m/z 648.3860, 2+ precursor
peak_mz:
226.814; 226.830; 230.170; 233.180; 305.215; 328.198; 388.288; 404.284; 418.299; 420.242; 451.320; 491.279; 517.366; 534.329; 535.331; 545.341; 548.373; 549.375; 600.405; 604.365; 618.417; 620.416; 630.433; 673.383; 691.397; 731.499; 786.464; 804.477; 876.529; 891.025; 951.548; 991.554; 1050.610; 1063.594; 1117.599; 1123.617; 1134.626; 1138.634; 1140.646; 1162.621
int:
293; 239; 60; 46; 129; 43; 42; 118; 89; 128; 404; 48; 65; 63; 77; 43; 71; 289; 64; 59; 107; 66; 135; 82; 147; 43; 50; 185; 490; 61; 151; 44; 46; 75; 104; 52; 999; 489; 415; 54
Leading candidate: [TMTpro]-DALSLFVAR [confident, 99%]
PTMs: a TMTpro tag on the N-terminus | Molecular formula: C53[13C]7H99N13[15N]2O16 | Mass error: +0.4 ppm | Intensity explained: 25% | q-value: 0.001 | Precursor neutral mass: 1294.757 Da | Residues whose order the peaks leave open: A8-R9
Fragment ions:
intact tag: 305.215
y3-NH3: 328.198
b1: 420.242
b2: 491.279
b3: 604.365
b4-H2O: 673.383
b4: 691.397
b5-H2O: 786.464
b5: 804.477
y8: 876.529
b6: 951.548
b7: 1050.610

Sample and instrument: The sample was digested using trypsin. Recorded on Orbitrap Fusion Lumos.